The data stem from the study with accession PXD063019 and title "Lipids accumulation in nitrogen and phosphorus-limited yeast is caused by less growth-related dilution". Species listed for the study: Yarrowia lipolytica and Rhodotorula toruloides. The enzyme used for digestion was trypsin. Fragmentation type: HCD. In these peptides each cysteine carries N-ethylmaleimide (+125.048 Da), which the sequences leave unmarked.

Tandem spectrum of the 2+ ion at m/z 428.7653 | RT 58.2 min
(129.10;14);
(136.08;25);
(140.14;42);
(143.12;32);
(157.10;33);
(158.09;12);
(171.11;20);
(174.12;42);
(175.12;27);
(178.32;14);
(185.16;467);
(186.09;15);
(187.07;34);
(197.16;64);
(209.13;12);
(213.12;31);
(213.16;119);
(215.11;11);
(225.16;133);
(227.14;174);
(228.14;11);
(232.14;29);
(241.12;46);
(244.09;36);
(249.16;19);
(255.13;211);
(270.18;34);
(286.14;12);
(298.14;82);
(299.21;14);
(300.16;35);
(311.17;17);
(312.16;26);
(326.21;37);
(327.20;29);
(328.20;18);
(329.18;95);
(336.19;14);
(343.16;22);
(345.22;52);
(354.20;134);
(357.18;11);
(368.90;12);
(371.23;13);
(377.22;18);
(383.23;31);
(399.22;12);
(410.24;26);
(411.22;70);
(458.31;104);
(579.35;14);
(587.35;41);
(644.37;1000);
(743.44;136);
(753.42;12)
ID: LVGEIIGR (99%)
Modified residues: none; Error: -2.0 ppm; Cleavages seen: 7 of 7; Measured neutral mass: 855.516 Da; Cleavage: one end was not made by the enzyme
Labelled peaks: 644.37 [y6], 185.16 [a2], 743.44 [y7], 213.16 [b2], 458.31 [y4], 345.22 [y3], 587.35 [y5], 300.16 [internal-GEI], 187.07 [internal-GE], 270.18 [b3], 157.10 [internal-VG], 143.12 [internal-IG-CO], 232.14 [y2], 175.12 [y1], 171.11 [internal-IG], 328.20 [y3-NH3], 129.10 [internal-VG-CO], 371.23 [a4], 286.14 [internal-VGE], 399.22 [b4], 158.09 [y1-NH3], 215.11 [y2-NH3]